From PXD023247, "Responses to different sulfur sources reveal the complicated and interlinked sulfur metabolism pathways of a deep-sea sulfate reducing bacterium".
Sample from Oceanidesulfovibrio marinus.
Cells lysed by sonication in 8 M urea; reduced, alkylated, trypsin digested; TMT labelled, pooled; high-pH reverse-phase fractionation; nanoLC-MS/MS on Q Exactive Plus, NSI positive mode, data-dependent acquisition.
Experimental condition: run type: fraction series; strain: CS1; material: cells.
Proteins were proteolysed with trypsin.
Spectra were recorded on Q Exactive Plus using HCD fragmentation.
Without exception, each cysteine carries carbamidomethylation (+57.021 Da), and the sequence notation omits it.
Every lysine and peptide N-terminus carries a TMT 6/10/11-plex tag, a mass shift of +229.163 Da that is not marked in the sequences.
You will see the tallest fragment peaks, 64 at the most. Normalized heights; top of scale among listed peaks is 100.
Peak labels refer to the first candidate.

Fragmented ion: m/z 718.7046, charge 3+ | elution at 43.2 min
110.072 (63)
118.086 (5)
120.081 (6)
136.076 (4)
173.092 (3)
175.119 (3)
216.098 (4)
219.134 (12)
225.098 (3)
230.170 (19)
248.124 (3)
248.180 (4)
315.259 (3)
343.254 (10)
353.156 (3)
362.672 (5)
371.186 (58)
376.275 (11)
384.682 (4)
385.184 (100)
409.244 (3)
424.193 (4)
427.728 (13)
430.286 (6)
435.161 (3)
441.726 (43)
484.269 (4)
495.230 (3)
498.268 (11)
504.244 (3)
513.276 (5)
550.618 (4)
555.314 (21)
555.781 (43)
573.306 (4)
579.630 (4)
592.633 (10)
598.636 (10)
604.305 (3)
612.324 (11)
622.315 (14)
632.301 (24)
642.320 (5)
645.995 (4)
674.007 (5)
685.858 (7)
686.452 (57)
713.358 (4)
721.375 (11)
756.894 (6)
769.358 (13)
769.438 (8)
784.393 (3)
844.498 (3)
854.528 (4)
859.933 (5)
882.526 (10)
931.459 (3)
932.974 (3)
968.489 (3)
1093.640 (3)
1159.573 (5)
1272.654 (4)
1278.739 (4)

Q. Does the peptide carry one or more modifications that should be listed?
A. Nope.

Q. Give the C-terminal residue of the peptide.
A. Valine (V)

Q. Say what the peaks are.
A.
- 118.086: y1+ +V
- 219.134: y2+ +T
- 642.320: y7+
- 713.358: y8+ +A
- 784.393: y9+ +A
- 931.459: y10+ +F
- 1159.573: y12+ +DL
- 1272.654: y13+ +I
- 504.244: b2+ +NC
- 632.301: b3+ +Q
- 769.358: b4+ +H
- 385.184: b4++
- 441.726: b5++ +L
- 498.268: b6++ +I
- 555.781: b7++ +D
- 612.324: b8++ +L
- 685.858: b9++ +F
- 721.375: b10++ +A
- 756.894: b11++ +A
- 932.974: b15++
- 968.489: b16++ +A
- 859.933: b13-H2O++
- 604.305: a3+
- 173.092: int(AT)
- 216.098: int(SGA)
- 225.098: int(HS)
- 353.156: int(AHSG)
- 110.072: immonium H
- 120.081: immonium F
- 230.170: cleaved tag

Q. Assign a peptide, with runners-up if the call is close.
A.
#1 NCQHLIDLFAAHSGAATV (confidence 0.99)